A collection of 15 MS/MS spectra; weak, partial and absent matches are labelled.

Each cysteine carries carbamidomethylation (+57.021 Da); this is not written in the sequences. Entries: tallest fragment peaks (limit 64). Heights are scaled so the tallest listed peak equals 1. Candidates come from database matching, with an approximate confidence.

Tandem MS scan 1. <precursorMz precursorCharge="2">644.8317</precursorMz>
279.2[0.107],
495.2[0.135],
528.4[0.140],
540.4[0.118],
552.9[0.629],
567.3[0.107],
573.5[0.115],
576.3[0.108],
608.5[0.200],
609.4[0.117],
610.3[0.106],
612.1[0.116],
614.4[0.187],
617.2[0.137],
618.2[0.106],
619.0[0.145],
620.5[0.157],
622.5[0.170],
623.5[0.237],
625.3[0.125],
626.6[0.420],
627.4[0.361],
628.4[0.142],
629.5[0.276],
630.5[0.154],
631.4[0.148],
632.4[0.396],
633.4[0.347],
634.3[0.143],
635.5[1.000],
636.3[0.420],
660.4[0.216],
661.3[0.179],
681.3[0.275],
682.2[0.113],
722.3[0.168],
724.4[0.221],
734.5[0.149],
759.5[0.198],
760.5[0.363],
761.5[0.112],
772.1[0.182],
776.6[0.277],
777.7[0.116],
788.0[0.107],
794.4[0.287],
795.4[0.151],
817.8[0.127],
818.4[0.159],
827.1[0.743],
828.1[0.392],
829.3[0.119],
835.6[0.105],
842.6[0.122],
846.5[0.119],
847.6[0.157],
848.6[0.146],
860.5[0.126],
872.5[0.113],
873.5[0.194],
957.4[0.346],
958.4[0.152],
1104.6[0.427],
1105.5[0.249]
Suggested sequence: AIFYLNSFADK
Estimated probability: 99%
Other contenders: none found
Formula: C62H89N13O17
Neutral mass: 1287.649 Da
Residues the ladder does not order: A1-I2, S7-K11
Fragment assignments: parent-H2O^2 at 635.5; y9^2 at 552.9; y9 at 1104.6; y8 at 957.4; y7 at 794.4; y6 at 681.3; y9 M+1 at 1105.5; b5 at 608.5; b6 at 722.3; y8 M+1 at 958.4; y7 M+1 at 795.4; b4 at 495.2; y6 M+1 at 682.2; y5 at 567.3

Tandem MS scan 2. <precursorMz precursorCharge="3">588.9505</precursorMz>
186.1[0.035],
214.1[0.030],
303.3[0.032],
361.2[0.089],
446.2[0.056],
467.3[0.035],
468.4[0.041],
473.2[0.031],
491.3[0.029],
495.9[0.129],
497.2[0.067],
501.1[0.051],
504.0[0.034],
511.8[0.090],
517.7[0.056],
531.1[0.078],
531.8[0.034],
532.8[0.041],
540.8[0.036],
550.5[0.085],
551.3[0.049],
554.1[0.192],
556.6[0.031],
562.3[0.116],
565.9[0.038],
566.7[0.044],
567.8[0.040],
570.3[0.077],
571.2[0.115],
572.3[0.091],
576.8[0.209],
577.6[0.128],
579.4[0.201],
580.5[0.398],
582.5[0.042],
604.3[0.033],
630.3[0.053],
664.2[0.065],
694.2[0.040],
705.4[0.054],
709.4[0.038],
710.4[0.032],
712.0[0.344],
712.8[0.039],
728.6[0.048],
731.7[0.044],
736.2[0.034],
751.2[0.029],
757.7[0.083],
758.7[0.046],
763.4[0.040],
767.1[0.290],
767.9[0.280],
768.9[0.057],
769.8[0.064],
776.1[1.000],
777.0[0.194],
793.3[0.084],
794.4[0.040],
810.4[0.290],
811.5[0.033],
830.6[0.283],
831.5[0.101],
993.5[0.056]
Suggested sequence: NVQYEHELFDADRK at M+1
Estimated probability: 99%
Other contenders: none found
Formula: C77H114N22O26
Neutral mass: 1763.830 Da (M+1 peak)
Residues the ladder does not order: N1-V2, Y4-E5, E7-L8, D10-D12, R13-K14
Fragment assignments: y12^2 at 776.1; b9^2 at 580.5; y11^2 at 712.0; y12-H2O^2 at 767.1; y8^2 at 497.2; y8 at 993.5; y9^2 at 565.9; a2 at 186.1; y5 at 604.3; y2 at 303.3; b2 at 214.1; y6 at 751.2

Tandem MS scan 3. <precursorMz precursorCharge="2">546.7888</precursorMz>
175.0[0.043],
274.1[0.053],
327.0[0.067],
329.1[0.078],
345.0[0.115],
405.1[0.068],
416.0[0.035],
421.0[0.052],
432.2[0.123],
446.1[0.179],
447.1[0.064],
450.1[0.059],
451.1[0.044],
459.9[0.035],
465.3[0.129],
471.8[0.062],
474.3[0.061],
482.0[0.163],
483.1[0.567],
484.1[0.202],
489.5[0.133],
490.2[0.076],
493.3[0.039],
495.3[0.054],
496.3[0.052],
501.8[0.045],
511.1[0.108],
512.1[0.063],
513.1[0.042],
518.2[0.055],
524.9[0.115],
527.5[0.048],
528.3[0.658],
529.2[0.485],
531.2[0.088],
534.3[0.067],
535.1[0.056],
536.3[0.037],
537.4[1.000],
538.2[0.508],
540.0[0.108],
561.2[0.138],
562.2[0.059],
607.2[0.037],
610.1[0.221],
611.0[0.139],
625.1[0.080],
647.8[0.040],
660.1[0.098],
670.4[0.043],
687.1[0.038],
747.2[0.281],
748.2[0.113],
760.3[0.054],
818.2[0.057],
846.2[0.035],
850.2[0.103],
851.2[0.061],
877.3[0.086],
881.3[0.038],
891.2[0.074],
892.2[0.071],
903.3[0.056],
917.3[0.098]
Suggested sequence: GSTVSVESAVR at M+1
Estimated probability: 99%
Other contenders: none found
Formula: C44H78N14O18
Neutral mass: 1091.563 Da (M+1 peak)
Residues the ladder does not order: G1-S2, T3-V6, S8-A9
Fragment assignments: parent-H2O^2 at 537.4; b8 or y7 at 747.2; y5 at 561.2; y9-H2O^2 at 465.3; y4 at 432.2; b4 or y3 at 345.0; b10 at 917.3; b7 or y6 at 660.1; b6 at 531.2; y9^2 at 474.3; y5 M+1 at 562.2; b9 at 818.2; y2 at 274.1; y1 at 175.0

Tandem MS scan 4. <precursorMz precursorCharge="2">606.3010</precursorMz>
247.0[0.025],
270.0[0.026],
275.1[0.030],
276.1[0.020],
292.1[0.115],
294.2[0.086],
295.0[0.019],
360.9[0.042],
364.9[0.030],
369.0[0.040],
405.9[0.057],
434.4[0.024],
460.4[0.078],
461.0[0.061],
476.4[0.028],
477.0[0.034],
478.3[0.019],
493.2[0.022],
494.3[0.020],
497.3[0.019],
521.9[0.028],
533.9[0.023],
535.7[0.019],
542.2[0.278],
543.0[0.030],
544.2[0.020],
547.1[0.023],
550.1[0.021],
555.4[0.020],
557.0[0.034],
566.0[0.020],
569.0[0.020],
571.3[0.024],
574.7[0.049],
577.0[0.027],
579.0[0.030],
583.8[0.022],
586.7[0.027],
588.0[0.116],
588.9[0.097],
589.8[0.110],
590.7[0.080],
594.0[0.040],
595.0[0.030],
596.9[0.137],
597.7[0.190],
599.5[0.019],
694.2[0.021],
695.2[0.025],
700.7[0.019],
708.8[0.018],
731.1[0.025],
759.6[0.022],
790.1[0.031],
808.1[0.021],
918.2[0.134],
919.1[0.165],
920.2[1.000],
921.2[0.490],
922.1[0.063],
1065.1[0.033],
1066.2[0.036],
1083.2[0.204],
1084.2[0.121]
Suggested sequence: KYPQ[+0.9840]EAAEFK
Estimated probability: 90%
Other contenders: none found
Formula: C56H82N12O18
Neutral mass: 1210.587 Da
Residues the ladder does not order: P3-Q4, E5-E8, F9-K10
Fragment assignments: y8 at 920.2; y8 M+1 at 921.2; y9^2 at 542.2; y9 at 1083.2; parent-H2O^2 at 596.9; b8 at 918.2; y9 M+1 at 1084.2; b2 at 292.1; y2 at 294.2; y3-NH3 at 405.9; a3 at 360.9; y9-NH3 at 1066.2; y4-NH3 at 477.0; b2-NH3 at 275.1; y5-H2O at 547.1; y6 at 694.2

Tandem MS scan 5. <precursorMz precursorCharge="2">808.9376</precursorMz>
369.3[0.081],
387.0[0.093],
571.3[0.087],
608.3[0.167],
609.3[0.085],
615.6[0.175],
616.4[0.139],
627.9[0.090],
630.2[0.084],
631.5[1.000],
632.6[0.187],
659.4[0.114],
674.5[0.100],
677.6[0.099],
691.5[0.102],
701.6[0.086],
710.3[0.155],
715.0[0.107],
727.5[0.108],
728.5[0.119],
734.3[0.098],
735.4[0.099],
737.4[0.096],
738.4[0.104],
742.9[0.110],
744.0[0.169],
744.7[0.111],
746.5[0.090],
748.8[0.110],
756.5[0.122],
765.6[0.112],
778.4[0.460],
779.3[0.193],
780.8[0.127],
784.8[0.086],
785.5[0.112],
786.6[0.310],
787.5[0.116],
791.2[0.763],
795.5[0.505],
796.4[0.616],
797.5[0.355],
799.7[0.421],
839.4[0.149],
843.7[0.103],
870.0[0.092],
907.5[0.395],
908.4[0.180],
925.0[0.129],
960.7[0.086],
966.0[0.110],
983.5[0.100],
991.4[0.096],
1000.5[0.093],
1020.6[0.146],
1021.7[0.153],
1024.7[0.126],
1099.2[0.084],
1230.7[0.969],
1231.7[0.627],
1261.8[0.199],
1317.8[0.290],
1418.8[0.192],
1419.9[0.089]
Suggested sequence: PTTSPLLEGLWQFK
Estimated probability: 99%
Other contenders: none found
Formula: C77H117N17O21
Neutral mass: 1615.861 Da
Residues the ladder does not order: P1-T2, P5-L6, G9-L10, W11-K14
Fragment assignments: y10 at 1230.7; y10 M+1 at 1231.7; y6 at 778.4; parent-H2O^2 at 799.7; y7 at 907.5; y11 at 1317.8; y6 M+1 at 779.3; y12 at 1418.8; y7 M+1 at 908.4; y4 at 608.3; b7 at 710.3; b8 at 839.4; y8 at 1020.6; y11^2 at 659.4; y12 M+1 at 1419.9; y4 M+1 at 609.3; b4-H2O at 369.3

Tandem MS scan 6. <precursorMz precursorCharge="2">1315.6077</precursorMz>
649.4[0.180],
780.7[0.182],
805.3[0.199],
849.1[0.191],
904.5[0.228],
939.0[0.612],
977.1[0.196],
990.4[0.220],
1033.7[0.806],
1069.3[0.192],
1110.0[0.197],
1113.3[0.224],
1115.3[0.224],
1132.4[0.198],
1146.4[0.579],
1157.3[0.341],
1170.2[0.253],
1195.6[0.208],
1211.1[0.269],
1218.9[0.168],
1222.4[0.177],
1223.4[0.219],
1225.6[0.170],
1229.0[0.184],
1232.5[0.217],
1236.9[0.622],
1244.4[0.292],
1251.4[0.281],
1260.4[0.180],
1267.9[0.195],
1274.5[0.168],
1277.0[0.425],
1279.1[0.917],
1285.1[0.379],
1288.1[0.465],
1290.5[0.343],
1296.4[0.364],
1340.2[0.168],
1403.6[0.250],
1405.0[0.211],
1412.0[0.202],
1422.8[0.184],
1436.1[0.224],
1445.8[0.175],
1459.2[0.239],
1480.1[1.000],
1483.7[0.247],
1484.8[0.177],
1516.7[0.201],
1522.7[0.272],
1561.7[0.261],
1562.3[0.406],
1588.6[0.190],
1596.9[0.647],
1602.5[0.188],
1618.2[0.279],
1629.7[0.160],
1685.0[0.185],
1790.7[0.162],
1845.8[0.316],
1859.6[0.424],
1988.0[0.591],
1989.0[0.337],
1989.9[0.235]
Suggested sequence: DAGADIVGADDLIEQISGGFM[+15.9949]EFDK at M+1
Estimated probability: 90%
Other contenders: none found
Formula: C113H173N27O43S
Neutral mass: 2629.201 Da (M+1 peak)
Residues the ladder does not order: D1-A2, G3-V7, G8-D11, S17-K25
Fragment assignments: y9 at 1033.7; b16 at 1596.9; y18 at 1988.0; y10 at 1146.4; y18 M+1 at 1989.0; y12 at 1403.6; b15 at 1483.7; y13 at 1516.7; y23^2 at 1222.4; b15 M+1 at 1484.8; y11 at 1274.5; y14 at 1629.7

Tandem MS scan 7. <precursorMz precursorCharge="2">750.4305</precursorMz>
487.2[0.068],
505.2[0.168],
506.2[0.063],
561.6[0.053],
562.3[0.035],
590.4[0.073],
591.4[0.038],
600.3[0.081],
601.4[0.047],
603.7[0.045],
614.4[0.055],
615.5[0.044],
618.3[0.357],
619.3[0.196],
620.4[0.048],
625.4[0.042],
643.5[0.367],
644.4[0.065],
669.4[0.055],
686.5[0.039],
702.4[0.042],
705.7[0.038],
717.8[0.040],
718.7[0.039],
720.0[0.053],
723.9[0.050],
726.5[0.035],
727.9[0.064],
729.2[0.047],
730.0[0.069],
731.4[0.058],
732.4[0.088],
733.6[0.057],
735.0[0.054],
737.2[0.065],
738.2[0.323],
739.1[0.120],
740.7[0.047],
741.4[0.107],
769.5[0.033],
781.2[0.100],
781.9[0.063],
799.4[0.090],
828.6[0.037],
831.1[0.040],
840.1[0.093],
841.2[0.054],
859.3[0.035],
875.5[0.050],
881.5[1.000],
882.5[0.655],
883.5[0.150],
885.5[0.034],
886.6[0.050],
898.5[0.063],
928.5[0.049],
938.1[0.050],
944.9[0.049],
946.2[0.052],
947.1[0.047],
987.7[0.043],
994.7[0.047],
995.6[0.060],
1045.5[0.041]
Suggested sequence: no reliable match
Neutral mass: 1498.846 Da

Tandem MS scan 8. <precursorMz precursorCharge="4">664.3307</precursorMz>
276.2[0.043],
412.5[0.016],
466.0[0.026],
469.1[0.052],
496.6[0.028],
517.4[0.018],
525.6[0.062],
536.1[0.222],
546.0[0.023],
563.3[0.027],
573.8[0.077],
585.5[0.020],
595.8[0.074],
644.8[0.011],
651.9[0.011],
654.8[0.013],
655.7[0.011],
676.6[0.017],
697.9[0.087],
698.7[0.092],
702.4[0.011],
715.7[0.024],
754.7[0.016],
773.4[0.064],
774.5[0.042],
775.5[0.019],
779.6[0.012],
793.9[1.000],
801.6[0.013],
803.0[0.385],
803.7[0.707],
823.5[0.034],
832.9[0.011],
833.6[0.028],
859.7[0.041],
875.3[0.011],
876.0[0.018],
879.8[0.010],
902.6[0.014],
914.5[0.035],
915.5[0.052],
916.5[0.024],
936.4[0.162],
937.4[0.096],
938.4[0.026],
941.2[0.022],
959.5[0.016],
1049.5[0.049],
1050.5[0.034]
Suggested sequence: FQPEAEAYLPLPTWSNHHNVFR at M+1
Estimated probability: 90%
Other contenders: none found
Formula: C124H173N33O33
Neutral mass: 2653.294 Da (M+1 peak)
Residues the ladder does not order: F1-Q2, P3-A7, P10-L11, P12-R22
Fragment assignments: y13^2 at 803.0; b8 at 936.4; b8 M+1 at 937.4; y11^2 at 697.9; b7 at 773.4; b9 at 1049.5; b2 at 276.2; b7 M+1 at 774.5; y14^2 at 859.7; b9 M+1 at 1050.5; y15^2 at 941.2

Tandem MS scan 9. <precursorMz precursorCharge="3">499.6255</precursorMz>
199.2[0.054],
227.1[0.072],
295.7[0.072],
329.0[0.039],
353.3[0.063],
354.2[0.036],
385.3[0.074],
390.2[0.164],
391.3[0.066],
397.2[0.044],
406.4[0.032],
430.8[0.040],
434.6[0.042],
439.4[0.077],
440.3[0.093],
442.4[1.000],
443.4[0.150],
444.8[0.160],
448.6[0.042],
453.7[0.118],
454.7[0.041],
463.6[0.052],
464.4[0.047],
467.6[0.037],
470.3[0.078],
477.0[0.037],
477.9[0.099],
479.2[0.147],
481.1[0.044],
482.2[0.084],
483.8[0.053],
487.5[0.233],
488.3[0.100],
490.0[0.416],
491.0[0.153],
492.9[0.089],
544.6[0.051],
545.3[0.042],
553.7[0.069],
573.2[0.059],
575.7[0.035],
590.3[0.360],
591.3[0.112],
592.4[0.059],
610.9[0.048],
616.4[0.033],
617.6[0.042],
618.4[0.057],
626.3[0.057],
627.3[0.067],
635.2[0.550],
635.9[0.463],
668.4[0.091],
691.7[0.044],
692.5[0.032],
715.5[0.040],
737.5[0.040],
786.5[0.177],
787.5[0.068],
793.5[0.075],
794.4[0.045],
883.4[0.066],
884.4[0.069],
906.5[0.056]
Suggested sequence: LLLAHASSISLQSR at M+1
Estimated probability: 99%
Other contenders: none found
Formula: C65H114N20O20
Neutral mass: 1495.855 Da (M+1 peak)
Residues the ladder does not order: L3-A6, S10-L11, Q12-R14
Fragment assignments: y12^2 at 635.2; y5 at 590.3; y3 at 390.2; b9-H2O^2 at 444.8; b9^2 at 453.7; y5 M+1 at 591.3; y8^2 at 439.4; b8 at 793.5; b2 at 227.1; b9 at 906.5; a2 at 199.2; b8 M+1 at 794.4

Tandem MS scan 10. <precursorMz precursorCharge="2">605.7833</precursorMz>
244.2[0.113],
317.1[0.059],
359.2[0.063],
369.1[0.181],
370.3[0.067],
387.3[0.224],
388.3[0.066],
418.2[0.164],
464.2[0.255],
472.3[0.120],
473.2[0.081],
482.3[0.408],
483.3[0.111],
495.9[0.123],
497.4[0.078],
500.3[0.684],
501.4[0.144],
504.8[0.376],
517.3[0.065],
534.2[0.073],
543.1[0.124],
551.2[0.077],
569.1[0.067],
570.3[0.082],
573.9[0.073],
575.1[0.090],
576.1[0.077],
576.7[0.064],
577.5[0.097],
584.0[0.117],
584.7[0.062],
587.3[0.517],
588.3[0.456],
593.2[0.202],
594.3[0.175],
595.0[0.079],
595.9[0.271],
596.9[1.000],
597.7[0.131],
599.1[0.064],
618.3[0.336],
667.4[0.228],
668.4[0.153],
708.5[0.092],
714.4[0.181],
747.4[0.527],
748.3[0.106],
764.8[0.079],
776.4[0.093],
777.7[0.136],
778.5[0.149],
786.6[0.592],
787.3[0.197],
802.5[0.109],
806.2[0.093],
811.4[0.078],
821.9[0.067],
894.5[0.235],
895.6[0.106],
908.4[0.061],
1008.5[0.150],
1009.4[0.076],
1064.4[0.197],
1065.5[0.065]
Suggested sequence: SDNFETVN[+0.9840]GVK
Estimated probability: 98%
Other contenders: none found
Formula: C51H79N13O21
Neutral mass: 1209.552 Da
Residues the ladder does not order: S1-D2, G9-V10
Fragment assignments: parent-H2O^2 at 596.9; y7 at 747.4; y9^2 at 504.8; y6 at 618.3; b4 at 464.2; y8 at 894.5; b5 at 593.2; b10 at 1064.4; y4 at 418.2; y9 at 1008.5; y7 M+1 at 748.3; y8 M+1 at 895.6; b5-H2O at 575.1; y9 M+1 at 1009.4; y5 at 517.3; b10 M+1 at 1065.5; b8 at 908.4; b3 at 317.1

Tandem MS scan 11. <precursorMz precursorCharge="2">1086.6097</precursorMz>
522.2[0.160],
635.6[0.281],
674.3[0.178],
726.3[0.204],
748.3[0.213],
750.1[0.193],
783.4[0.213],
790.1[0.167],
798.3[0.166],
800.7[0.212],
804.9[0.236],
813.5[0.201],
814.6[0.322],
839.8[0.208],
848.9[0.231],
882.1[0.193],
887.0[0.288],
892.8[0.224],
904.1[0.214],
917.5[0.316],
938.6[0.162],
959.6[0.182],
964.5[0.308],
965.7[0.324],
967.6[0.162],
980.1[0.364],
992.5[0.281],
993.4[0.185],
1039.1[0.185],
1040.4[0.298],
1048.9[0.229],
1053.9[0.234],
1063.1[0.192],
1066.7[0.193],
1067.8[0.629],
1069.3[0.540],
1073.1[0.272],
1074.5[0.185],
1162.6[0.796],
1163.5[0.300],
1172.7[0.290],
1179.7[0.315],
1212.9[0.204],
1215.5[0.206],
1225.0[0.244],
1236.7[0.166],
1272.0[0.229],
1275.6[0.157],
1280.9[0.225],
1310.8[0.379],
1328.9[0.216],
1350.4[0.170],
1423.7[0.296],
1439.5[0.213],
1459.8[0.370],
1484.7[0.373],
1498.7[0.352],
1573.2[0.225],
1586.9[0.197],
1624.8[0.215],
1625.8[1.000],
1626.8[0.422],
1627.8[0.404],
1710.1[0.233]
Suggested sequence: VIVSFPSLLQQVGEVIWEK at M+1
Estimated probability: 55%
Other contenders: none found
Neutral mass: 2171.205 Da (M+1 peak)
Fragment assignments: y14 at 1625.8; y14 M+1 at 1626.8; y17^2 at 980.1; y12-H2O at 1423.7; y15^2 at 887.0; b16 at 1710.1; y11 at 1328.9; y10 at 1215.5; y14^2 at 813.5; b10-H2O at 1066.7; y8 at 959.6; y5 at 674.3; b9-H2O at 938.6

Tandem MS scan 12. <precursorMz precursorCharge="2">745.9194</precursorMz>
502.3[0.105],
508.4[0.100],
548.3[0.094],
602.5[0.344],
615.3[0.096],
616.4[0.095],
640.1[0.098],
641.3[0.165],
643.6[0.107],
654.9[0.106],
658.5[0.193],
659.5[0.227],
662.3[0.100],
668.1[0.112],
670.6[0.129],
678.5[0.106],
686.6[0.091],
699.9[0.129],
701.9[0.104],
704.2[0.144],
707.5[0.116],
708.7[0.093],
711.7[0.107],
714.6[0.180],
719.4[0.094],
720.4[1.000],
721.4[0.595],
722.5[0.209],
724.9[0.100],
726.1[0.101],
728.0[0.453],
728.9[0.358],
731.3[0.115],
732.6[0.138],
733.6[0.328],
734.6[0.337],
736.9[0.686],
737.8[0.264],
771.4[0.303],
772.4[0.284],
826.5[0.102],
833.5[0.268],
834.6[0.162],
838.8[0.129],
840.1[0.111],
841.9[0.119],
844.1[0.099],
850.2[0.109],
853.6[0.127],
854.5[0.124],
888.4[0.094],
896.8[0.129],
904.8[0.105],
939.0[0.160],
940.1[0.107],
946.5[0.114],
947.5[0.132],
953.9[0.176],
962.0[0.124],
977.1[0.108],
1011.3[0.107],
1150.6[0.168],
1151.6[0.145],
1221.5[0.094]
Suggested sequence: LGVAGM[+15.9949]LIPDFLTK
Estimated probability: 75%
Other contenders: none found
Neutral mass: 1489.824 Da
Fragment assignments: y6 at 720.4; parent-H2O^2 at 736.9; y6 M+1 at 721.4; y11-H2O^2 at 602.5; b8 at 771.4; y7 at 833.5; y10 at 1150.6; y7 M+1 at 834.6; y10 M+1 at 1151.6; y8 at 946.5; y4 at 508.4; y11 at 1221.5

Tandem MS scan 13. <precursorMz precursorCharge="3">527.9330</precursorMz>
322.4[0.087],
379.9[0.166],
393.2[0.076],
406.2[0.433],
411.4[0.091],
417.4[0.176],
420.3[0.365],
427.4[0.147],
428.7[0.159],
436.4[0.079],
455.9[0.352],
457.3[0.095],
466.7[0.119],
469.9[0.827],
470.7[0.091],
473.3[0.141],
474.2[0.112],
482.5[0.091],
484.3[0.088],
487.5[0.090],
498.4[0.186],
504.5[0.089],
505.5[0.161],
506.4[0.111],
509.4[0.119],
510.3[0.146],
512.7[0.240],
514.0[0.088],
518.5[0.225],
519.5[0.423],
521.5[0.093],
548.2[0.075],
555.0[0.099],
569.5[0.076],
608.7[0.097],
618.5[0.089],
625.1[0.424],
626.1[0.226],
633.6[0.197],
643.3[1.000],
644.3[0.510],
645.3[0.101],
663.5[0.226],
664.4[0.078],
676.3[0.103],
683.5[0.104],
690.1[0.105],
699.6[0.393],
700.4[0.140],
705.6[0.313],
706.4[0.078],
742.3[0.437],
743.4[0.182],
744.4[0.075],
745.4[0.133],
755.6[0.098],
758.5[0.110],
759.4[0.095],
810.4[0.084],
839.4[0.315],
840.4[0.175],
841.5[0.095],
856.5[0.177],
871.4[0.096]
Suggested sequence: KWVM[+15.9949]DYVGIYYK at M+1
Estimated probability: 98%
Other contenders: none found
Formula: C77H109N15O19S
Neutral mass: 1580.777 Da (M+1 peak)
Residues the ladder does not order: K1-D5, Y10-K12
Fragment assignments: y5 at 643.3; b7^2 at 469.9; y5 M+1 at 644.3; y6 at 742.3; b6^2 at 420.3; b6 at 839.4; b8^2 at 498.4; y6 M+1 at 743.4; b6 M+1 at 840.4; y3 at 473.3; b5 at 676.3; b9^2 at 555.0; y4-NH3 at 569.5

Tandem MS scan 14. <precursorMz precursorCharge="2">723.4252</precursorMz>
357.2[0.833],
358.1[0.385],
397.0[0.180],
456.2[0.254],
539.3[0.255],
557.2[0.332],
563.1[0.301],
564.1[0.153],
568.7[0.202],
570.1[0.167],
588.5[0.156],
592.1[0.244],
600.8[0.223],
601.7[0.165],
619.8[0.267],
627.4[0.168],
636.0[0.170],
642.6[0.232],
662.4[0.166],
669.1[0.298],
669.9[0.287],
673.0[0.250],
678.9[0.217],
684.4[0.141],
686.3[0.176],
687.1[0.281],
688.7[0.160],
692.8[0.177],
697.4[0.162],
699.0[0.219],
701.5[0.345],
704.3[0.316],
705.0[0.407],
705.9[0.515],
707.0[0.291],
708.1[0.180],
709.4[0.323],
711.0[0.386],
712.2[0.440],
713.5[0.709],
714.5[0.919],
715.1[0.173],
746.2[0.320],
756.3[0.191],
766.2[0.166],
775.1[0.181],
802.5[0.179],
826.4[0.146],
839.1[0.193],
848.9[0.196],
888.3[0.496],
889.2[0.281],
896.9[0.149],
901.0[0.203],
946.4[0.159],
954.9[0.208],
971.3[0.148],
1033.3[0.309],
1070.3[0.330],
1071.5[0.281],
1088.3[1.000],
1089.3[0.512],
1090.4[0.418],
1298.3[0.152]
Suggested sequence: GILSSVFLDGVPLK at M+1
Estimated probability: 30%
Other contenders: none found
Neutral mass: 1444.836 Da (M+1 peak)
Fragment assignments: b11 at 1088.3; y3 at 357.2; parent-H2O^2 at 713.5; b11 M+1 at 1089.3; y8 at 888.3; b6 at 557.2; b7 at 704.3; y8 M+1 at 889.2; b6-H2O at 539.3; y4 at 456.2; b7-H2O at 686.3; b10-H2O at 971.3

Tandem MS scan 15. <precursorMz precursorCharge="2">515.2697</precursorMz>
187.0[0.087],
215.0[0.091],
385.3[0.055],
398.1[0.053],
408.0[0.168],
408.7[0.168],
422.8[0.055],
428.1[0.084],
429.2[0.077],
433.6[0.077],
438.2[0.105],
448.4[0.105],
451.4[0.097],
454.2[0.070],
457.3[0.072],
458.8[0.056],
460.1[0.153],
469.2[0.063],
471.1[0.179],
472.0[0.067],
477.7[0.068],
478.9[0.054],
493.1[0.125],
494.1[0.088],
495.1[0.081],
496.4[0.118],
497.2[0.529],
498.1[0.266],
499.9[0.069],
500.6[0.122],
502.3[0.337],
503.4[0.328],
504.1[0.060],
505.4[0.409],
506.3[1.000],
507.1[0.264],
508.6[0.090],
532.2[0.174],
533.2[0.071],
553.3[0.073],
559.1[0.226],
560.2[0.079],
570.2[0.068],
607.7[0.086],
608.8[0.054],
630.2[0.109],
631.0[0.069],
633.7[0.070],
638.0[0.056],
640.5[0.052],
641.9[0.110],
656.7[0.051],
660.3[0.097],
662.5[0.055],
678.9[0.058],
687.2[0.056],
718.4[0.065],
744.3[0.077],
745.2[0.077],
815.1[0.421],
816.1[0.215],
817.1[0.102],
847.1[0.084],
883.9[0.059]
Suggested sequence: DVANAVN[+0.9840]GLR
Estimated probability: 95%
Other contenders: none found
Formula: C42H72N14O16
Neutral mass: 1028.525 Da
Residues the ladder does not order: D1-V2, N7-R10
Fragment assignments: parent-H2O^2 at 506.3; y5 at 559.1; b5 at 471.1; y4 at 460.1; y6 at 630.2; b2 at 215.0; a2 at 187.0; y5 M+1 at 560.2; y7 at 744.3; b6 at 570.2; b5 M+1 at 472.0

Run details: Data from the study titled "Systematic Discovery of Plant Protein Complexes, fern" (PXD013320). Origin (species): Ceratopteris richardii. Proteins were proteolysed with trypsin. The instrument in this experiment was Orbitrap Fusion. Fragment m/z values are accurate only to about 0.5.